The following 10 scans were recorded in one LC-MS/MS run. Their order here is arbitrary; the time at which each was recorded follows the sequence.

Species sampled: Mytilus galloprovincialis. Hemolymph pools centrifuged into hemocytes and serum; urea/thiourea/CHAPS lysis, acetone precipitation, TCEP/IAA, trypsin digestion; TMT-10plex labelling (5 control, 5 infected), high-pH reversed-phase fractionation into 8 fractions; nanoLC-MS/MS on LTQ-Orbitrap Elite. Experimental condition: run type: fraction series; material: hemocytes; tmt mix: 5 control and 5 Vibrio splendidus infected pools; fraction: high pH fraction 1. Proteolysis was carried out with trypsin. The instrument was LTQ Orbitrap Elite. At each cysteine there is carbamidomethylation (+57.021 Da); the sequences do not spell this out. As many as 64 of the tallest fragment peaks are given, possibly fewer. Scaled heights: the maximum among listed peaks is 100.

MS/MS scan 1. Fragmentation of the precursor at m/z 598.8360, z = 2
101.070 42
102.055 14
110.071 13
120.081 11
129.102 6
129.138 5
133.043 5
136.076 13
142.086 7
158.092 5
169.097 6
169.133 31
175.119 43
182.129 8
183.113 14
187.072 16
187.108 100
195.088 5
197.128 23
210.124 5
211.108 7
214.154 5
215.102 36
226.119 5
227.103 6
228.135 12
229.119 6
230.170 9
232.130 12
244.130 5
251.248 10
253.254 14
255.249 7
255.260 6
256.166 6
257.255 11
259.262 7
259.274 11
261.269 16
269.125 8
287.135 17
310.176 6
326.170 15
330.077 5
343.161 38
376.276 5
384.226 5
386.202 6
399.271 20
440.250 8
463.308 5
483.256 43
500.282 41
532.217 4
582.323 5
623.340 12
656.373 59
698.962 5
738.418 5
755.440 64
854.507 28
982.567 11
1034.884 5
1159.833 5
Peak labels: y1 175.12 | y4 500.28 | y6 656.37 | y7 755.44 | y8 854.51 | y9 982.57 | b2 215.10 | b3 343.16 | y1-NH3 158.09 | y2-NH3 287.14 | y3-NH3 386.20 | y4-NH3 483.26 | y5-NH3 582.32 | y7-NH3 738.42 | a2 187.11 | internal VP-CO 169.13 | internal VP 197.13 | internal VE-H2O 211.11 | internal VQ 228.14 | internal VE 229.12 | internal VVG 256.17 | internal PVE 326.17 | internal QVVG 384.23 | immonium Q 101.07 | immonium E 102.06
Proposed peptide: DVQVVGVPVER, confident, 99%
Retention time: 99.6 min

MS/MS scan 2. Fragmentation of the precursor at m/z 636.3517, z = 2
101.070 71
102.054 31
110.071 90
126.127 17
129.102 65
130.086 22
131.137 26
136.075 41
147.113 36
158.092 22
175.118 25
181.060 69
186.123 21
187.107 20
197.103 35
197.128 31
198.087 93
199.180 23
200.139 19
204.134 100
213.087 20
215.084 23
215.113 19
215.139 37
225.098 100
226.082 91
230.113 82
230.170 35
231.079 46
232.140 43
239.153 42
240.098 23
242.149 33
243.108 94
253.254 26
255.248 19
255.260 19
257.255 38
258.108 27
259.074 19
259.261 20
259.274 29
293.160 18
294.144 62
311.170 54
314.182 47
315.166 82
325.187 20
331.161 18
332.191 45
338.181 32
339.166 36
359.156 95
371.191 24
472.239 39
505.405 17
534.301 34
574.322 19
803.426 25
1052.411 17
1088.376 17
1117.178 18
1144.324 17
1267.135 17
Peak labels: y1 147.11 | y2 204.13 | y3 332.19 | y5 574.32 | y7 803.43 | b2 243.11 | y1-H2O 129.10 | y1-NH3 130.09 | y2-H2O 186.12 | y2-NH3 187.11 | y3-H2O 314.18 | y3-NH3 315.17 | b2-H2O 225.10 | b2-NH3 226.08 | b3-H2O 338.18 | b3-NH3 339.17 | a1 101.07 | a2 215.11 | internal TQE 359.16 | internal QEL 371.19 | internal LTQE 472.24 | immonium E 102.05
Proposed peptide: QNILTQELQGK, confident, 99%
Retention time: 97.1 min

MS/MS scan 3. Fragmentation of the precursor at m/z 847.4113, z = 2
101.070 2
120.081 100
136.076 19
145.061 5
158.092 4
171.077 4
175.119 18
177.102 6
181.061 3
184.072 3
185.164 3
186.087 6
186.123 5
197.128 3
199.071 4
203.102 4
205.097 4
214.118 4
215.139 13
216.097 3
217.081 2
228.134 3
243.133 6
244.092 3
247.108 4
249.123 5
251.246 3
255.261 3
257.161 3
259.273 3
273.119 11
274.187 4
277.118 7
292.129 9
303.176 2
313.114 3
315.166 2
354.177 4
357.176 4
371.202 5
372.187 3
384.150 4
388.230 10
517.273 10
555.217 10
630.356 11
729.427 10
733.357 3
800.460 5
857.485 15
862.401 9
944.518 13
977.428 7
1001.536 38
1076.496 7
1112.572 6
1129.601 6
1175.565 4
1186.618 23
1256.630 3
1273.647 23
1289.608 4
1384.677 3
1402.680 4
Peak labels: y1 175.12 | y2 274.19 | y3 388.23 | y4 517.27 | y5 630.36 | y6 729.43 | y7 800.46 | y8 857.49 | y9 944.52 | y10 1001.54 | y11 1129.60 | y12 1186.62 | y13 1273.65 | y14 1402.68 | b2 145.06 | b3 292.13 | y1-NH3 158.09 | y2-NH3 257.16 | y3-NH3 371.20 | y11-NH3 1112.57 | y13-NH3 1256.63 | y14-H2O 1384.68 | internal GF-CO 177.10 | internal GQ 186.09 | internal NV-CO 186.12 | internal ES-H2O 199.07 | internal GF 205.10 | internal NV 214.12 | internal IE-CO 215.14 | internal SGA 216.10 | internal ES 217.08 | internal GAV 228.13 | internal IE 243.13 | internal EN 244.09 | internal FE-CO 249.12 | internal SGQ 273.12 | internal FE 277.12 | internal SGAV 315.17 | internal IEN 357.18 | immonium Q 101.07 | immonium F 120.08
Proposed peptide: SGFESGQGSGAVIENVR, confident, 99%
Retention time: 89.2 min

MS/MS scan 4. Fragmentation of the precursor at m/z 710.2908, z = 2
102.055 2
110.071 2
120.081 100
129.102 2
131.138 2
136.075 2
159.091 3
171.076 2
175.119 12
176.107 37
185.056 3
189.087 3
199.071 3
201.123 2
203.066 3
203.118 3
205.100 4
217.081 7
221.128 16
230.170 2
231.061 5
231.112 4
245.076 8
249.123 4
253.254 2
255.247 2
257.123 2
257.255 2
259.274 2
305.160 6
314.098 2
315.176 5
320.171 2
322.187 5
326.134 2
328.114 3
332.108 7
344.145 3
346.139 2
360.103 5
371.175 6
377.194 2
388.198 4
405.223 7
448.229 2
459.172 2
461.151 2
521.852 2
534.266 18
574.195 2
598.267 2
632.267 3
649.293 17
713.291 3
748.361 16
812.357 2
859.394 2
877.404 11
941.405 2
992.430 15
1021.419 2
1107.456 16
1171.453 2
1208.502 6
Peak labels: y1 175.12 | y2 322.19 | y4 598.27 | y5 713.29 | y6 812.36 | y7 941.41 | y9 1171.45 | b2 249.12 | y2-NH3 305.16 | y3-CH4SO 405.22 | y4-CH4SO 534.27 | y5-CH4SO 649.29 | y6-CH4SO 748.36 | y7-CH4SO 877.40 | y8-CH4SO 992.43 | y9-CH4SO 1107.46 | y10-CH4SO 1208.50 | b2-H2O 231.11 | b3-H2O 346.14 | a2 221.13 | internal TDD-H2O 314.10 | internal DEV-H2O 326.13 | internal TDD 332.11 | internal DEV 344.15 | internal DDE 360.10 | internal DDEV 459.17 | internal TDDE 461.15 | immonium E 102.06 | immonium F 120.08
Proposed peptide: FTDDEVDEM(ox)FR, confident, 99%
Retention time: 95.1 min

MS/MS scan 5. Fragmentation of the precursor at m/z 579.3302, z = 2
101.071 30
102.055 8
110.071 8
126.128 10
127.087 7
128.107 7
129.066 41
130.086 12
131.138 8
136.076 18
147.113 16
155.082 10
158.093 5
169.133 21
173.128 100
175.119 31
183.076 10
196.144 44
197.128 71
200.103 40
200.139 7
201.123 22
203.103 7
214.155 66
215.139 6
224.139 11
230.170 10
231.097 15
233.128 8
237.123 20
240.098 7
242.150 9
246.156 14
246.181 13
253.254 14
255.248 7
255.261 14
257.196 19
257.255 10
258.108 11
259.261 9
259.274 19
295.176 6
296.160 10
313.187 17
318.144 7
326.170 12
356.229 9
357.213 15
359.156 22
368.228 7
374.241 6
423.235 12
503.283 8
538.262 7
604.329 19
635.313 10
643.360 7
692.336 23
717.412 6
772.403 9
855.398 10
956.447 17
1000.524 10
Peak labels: y1 147.11 | y2 246.18 | y3 374.24 | y4 503.28 | y5 604.33 | y6 717.41 | y7^2+ 423.24 | b2 242.15 | b3 313.19 | y1-NH3 130.09 | y3-H2O 356.23 | y3-NH3 357.21 | b2-H2O 224.14 | b3-H2O 295.18 | b3-NH3 296.16 | a1 101.07 | a2 214.16 | internal TEQ 359.16 | immonium E 102.06
Proposed peptide: QIAQITEQVK, confident, 99%
Retention time: 69.3 min

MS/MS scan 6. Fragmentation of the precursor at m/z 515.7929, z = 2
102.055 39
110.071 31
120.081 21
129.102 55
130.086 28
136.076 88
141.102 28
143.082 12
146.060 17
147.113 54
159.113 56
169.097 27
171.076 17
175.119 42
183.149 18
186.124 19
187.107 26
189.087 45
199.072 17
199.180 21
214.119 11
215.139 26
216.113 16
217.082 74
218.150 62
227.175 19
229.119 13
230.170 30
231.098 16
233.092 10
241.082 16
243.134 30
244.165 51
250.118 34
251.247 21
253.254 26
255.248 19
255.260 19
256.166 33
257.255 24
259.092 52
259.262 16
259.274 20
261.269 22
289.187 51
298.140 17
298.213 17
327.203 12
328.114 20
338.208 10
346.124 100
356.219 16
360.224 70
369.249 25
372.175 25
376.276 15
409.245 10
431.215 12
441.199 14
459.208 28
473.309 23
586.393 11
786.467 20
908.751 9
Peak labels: y1 147.11 | y2 218.15 | y3 289.19 | y4 360.22 | y5 473.31 | y6 586.39 | b2 187.11 | y1-H2O 129.10 | y1-NH3 130.09 | b2-H2O 169.10 | b3-H2O 298.14 | a2 159.11 | internal AAA 214.12 | internal LAA 256.17 | internal LLA 298.21 | internal LAAA 327.20 | internal SEE-H2O 328.11 | internal ELL-H2O 338.21 | internal SEE 346.12 | internal ELL 356.22 | internal LLAA 369.25 | internal EEL 372.18 | internal SEEL 459.21 | immonium E 102.06
Proposed peptide: VSEELLAAAK, confident, 99%
Retention time: 79.1 min

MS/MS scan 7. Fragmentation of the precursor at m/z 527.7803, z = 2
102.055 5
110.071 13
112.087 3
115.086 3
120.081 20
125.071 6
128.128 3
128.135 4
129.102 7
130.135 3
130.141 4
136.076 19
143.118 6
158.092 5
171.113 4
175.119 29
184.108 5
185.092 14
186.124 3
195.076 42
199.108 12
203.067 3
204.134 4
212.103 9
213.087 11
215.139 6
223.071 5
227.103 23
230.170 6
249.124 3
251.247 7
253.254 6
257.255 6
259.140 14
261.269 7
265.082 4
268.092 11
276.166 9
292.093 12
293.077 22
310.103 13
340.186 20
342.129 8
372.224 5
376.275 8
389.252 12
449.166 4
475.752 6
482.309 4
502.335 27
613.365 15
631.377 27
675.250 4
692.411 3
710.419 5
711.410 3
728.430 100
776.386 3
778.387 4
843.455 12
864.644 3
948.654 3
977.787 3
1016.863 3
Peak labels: y1 175.12 | y2 276.17 | y3 389.25 | y4 502.34 | y5 631.38 | y6 728.43 | y7 843.46 | b2 212.10 | y1-NH3 158.09 | y2-NH3 259.14 | y3-NH3 372.22 | y5-H2O 613.37 | y6-H2O 710.42 | y6-NH3 711.41 | b2-NH3 195.08 | b3-NH3 310.10 | a2 184.11 | internal PD-CO 185.09 | internal PE-CO 199.11 | internal PD 213.09 | internal LT 215.14 | internal PE 227.10 | internal PEL 340.19 | internal DPE 342.13 | immonium E 102.06 | immonium R-NH3 112.09
Proposed peptide: NPDPELLTR, confident, 99%
Retention time: 77.8 min

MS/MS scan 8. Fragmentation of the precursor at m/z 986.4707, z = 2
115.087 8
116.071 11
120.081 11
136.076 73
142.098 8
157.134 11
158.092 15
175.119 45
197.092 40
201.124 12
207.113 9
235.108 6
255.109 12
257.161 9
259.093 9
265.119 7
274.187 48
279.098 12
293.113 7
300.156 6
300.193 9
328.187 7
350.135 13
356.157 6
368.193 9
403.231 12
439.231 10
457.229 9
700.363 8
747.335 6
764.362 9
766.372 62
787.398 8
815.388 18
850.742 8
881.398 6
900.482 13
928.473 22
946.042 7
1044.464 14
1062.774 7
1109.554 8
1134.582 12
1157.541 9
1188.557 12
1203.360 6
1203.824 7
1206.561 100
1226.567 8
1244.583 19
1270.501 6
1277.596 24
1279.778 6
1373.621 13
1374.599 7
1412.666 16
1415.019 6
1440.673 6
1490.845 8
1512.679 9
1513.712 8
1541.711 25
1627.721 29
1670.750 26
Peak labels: y1 175.12 | y2 274.19 | y3 403.23 | y6 766.37 | y7 881.40 | y8 1044.46 | y9 1157.54 | y10 1244.58 | y11 1373.62 | b3 328.19 | b7 815.39 | b8 928.47 | b10 1206.56 | b11 1277.60 | b12 1440.67 | y1-NH3 158.09 | y2-NH3 257.16 | y10-H2O 1226.57 | y13-NH3 1627.72 | b2-H2O 197.09 | b10-H2O 1188.56 | a1 116.07 | a3 300.19 | a7 787.40 | a8 900.48 | a12 1412.67 | internal SI 201.12 | internal AY-CO 207.11 | internal AY 235.11 | internal EE 259.09 | internal YE-CO 265.12 | internal YD 279.10 | internal YE 293.11 | internal AID 300.16 | internal YDA 350.14 | immonium Y 136.08
Proposed peptide: (ac)-TAIDRESIYDAYEEVR, confident, 99%
Retention time: 136.7 min

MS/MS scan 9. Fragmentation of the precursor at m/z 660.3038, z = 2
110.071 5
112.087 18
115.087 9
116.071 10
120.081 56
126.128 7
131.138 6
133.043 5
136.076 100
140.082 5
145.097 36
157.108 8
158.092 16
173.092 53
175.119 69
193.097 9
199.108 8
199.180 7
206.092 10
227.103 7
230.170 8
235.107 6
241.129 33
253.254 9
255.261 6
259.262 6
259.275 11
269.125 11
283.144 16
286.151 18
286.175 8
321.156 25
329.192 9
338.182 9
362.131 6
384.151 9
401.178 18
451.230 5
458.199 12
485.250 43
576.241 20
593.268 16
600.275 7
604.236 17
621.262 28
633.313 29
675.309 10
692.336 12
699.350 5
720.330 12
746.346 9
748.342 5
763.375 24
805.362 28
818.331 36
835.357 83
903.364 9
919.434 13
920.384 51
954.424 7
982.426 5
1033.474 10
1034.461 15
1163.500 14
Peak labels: y1 175.12 | y2 338.18 | y3 485.25 | y4 600.28 | y5 699.35 | y7 919.43 | y8 1034.46 | y9 1163.50 | b2 286.15 | b3 401.18 | b4 458.20 | b5 621.26 | b6 720.33 | b7 835.36 | b8 982.43 | y1-H2O 157.11 | y1-NH3 158.09 | y2-NH3 321.16 | b2-NH3 269.13 | b3-NH3 384.15 | b5-NH3 604.24 | b7-NH3 818.33 | a5 593.27 | a6 692.34 | immonium R-NH3 112.09 | immonium F 120.08 | immonium Y 136.08
Proposed peptide: REDGYVDFYR, confident, 99%
Retention time: 83.9 min

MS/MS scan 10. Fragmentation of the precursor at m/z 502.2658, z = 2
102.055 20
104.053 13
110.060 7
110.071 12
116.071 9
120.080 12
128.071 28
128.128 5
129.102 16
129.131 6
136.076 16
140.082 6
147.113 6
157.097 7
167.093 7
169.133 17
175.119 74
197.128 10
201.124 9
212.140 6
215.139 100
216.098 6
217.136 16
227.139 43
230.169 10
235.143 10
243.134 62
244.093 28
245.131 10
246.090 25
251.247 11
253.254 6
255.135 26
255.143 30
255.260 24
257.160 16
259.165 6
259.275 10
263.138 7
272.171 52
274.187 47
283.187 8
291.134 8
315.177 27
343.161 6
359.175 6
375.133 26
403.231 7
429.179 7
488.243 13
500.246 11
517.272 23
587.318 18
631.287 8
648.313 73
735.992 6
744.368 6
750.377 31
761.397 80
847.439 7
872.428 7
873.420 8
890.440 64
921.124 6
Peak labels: y1 175.12 | y2 274.19 | y3 403.23 | y4 517.27 | y5 648.31 | y6 761.40 | y7 890.44 | b2 243.13 | y2-NH3 257.16 | y4-NH3 500.25 | y5-NH3 631.29 | y6-NH3 744.37 | y7-H2O 872.43 | y7-NH3 873.42 | a2 215.14 | internal NE-CO 216.10 | internal IM-CO 217.14 | internal NE 244.09 | internal IM 245.13 | internal MN 246.09 | internal NEV 343.16 | internal IMN 359.18 | internal MNE 375.13 | immonium E 102.06 | immonium M 104.05
Proposed peptide: IEIMNEVR, confident, 99%
Retention time: 85.5 min